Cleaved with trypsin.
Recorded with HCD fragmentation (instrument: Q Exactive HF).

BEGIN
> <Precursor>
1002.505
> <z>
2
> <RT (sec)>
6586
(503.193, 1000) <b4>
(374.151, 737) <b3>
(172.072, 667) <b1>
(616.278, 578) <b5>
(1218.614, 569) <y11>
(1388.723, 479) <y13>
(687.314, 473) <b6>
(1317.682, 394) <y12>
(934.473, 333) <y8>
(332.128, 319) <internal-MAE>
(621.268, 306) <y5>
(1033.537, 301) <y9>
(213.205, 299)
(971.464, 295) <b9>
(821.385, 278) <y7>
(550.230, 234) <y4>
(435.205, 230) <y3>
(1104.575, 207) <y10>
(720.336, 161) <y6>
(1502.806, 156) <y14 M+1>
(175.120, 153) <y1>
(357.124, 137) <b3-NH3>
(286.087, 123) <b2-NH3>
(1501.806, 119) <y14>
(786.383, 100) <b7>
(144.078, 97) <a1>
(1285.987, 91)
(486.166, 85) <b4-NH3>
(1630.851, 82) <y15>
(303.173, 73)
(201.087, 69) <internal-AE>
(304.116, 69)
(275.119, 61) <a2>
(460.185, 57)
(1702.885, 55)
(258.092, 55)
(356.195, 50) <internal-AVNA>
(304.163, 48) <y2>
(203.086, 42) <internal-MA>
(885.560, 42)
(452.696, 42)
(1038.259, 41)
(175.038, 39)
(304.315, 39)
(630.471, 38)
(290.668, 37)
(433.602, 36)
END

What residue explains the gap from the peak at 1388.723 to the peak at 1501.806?
For a gap of 113.083, the match is leucine or isoleucine (L/I), with residue mass 113.084.

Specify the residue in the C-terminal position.
Arginine, symbol R.

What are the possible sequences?
(+43.01)-QMAEIAVNAVLTVADMER (confidence 90%)

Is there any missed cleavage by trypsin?
None present.